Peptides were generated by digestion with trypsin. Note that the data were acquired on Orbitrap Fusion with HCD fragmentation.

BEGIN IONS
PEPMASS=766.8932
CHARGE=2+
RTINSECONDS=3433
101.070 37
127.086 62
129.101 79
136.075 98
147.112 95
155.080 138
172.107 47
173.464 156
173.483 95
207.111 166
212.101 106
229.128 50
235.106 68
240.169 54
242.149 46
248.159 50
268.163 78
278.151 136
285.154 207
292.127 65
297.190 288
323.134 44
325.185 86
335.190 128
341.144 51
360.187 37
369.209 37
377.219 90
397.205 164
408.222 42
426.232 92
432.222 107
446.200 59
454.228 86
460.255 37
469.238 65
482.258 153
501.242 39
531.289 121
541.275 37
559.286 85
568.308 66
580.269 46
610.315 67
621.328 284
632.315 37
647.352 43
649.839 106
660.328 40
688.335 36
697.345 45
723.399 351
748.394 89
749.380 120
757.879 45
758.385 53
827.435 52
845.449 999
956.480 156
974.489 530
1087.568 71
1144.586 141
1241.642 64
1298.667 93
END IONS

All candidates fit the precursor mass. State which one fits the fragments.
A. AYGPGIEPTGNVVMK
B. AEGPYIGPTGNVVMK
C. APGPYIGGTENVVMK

A
b and y ions with a match: 17 for A, 7 for B and 3 for C.

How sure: 99%
Fragment annotation:
| m/z | ion |
|---|---|
| 127.086 | internal-GP-CO |
| 129.101 | y_1-H2O |
| 136.075 | imm. Y |
| 147.112 | y_1 |
| 155.080 | internal-GP |
| 207.111 | a_2 |
| 212.101 | internal-GPG |
| 235.106 | b_2 |
| 268.163 | internal-PGI |
| 278.151 | y_2 |
| 292.127 | b_3 |
| 325.185 | internal-GPGI |
| 377.219 | y_3 |
| 397.205 | internal-PGIE |
| 446.200 | b_5 |
| 469.238 | internal-PTGNV |
| 531.289 | a_6 |
| 541.275 | b_6-H2O |
| 559.286 | b_6 |
| 568.308 | internal-PTGNVV |
| 621.328 | y_12++ |
| 647.352 | y_6 |
| 649.839 | y_13++ |
| 748.394 | y_7 |
| 757.879 | precursor-H2O++ |
| 758.385 | precursor-H2O++ iso1 |
| 827.435 | y_8-H2O |
| 845.449 | y_8 |
| 956.480 | y_9-H2O |
| 974.489 | y_9 |
| 1087.568 | y_10 |
| 1144.586 | y_11 |
| 1241.642 | y_12 |
| 1298.667 | y_13 |